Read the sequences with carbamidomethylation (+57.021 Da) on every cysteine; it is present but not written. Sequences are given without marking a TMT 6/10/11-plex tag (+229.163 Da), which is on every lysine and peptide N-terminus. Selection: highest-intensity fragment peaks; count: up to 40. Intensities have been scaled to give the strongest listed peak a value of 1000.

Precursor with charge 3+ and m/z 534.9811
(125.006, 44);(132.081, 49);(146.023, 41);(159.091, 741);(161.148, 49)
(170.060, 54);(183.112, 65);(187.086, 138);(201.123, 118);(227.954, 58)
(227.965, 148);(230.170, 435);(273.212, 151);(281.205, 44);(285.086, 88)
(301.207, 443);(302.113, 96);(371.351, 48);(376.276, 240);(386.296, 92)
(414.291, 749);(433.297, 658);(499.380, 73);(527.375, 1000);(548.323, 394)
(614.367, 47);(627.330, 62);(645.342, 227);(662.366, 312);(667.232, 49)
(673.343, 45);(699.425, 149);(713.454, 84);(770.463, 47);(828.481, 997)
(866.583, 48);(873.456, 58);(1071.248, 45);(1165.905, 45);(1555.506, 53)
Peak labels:
y1: 376.28
y2: 433.30
y3: 548.32
y4: 662.37
b1: 301.21
b2: 414.29
b3: 527.38
b4: 713.45
b5: 828.48
y4-NH3: 645.34
y6-NH3: 873.46
a1: 273.21
a2: 386.30
a3: 499.38
internal WD: 302.11
imm W: 159.09
cleaved tag: 230.17
Candidate: ALLWDLNDGK, probability 0.99
Modified residues: only the fixed ones; Theoretical neutral mass: 1601.9183 Da; Bond coverage: 9 of 9; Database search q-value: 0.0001; From protein: Small ribosomal subunit protein RACK1 (Rack1, O18640); Residues: 217-226; Order taken from the database: none

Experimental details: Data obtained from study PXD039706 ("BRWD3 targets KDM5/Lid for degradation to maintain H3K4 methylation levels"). The sample under study is from Drosophila melanogaster. Experimental condition: material: embryos; time: 18-24 h after egg laying; extract: anti-HA immunoprecipitation; mixed conditions: BRWD3-HA IP and Oregon-R control IP, 3 replicates each. Cleavage enzyme: trypsin. Peptides were fragmented with HCD and the spectra were recorded on Orbitrap Fusion.